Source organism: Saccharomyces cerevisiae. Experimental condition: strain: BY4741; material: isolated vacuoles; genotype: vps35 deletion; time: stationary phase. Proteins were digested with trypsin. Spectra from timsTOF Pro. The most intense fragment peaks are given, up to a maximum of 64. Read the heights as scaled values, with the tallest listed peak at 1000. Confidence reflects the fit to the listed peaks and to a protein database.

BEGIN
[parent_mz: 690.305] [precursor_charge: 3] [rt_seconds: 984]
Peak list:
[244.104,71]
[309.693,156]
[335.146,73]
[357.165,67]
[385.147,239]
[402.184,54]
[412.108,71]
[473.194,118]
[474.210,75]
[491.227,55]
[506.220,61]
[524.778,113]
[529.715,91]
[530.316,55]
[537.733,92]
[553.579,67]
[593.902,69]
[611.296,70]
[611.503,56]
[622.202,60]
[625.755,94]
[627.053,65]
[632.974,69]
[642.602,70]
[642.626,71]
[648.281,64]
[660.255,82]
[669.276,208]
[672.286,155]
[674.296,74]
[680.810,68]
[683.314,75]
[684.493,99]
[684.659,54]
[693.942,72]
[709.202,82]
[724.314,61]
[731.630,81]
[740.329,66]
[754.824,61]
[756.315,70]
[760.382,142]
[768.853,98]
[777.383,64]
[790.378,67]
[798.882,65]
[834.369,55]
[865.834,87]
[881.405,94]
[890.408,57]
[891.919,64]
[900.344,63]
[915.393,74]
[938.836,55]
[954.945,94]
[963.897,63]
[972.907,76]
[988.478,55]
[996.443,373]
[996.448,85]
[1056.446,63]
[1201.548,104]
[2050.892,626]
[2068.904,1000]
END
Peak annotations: 335.146 -> y5++, 402.184 -> b3+, 506.220 -> y4+, 768.853 -> y12++, 834.369 -> y13++, 996.448 -> y8+, 1056.446 -> b8-NH3+, 2068.904 -> prec+
Rank 1: QC(cam)IMQHFQPMVYDESR (confidence 90%)
Chemical formula: C88H133N25O27S3 | Theoretical neutral mass: 2067.8965 Da | Matched intensity: 21% | Cleavages seen: 5 of 15 | Species: Saccharomyces cerevisiae | Precursor neutral mass: 2067.893 Da